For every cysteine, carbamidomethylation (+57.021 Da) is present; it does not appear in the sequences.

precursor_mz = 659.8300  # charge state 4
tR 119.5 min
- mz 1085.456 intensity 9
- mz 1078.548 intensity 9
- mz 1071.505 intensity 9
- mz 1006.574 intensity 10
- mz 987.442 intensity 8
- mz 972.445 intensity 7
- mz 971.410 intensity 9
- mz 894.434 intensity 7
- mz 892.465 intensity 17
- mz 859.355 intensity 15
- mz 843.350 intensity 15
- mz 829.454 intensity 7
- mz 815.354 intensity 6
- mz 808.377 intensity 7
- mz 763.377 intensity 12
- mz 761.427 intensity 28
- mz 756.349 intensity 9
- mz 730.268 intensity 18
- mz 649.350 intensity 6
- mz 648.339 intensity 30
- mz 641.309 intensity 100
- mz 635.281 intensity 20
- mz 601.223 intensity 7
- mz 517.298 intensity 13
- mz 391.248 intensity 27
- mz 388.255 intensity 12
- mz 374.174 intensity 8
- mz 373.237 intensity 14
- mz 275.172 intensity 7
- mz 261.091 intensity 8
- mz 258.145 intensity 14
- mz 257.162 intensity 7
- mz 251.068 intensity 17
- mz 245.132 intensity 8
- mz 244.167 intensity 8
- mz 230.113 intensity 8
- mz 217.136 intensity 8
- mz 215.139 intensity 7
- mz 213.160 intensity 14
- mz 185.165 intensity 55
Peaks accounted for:
275.172 → y2 +QK
388.255 → y3 +L
517.298 → y4 +E
648.339 → y5 +M
761.427 → y6 +L
892.465 → y7 +M
1078.548 → y8 +W
808.377 → y19+++
213.160 → b2 +VI
1071.505 → b9
257.162 → y2-H2O
258.145 → y2-NH3
185.165 → a2
374.174 → internal LME
Putative IDs:
1. VIETNRENDKQETWMLMELQK with an M+1 precursor [0.90]
Modifications: none; Calculated monoisotopic mass: 2634.2782 Da; Cleavages seen: 9 of 20; Protein: Desmoplakin (DSP, P15924); Location: 654-674; Order not fixed by the main ion series: V1-I2, E3-D9, K10-T13, Q20-K21

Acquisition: The biological material was derived from Homo sapiens. Conditions of this sample: material: colon mucosa biopsy (sigmoid); clinical group: ulcerative colitis (non-inflamed tissue); method: nanoLC C18, Q Exactive Plus, positive DDA, label-free. Digested with trypsin. Ions fragmented via HCD.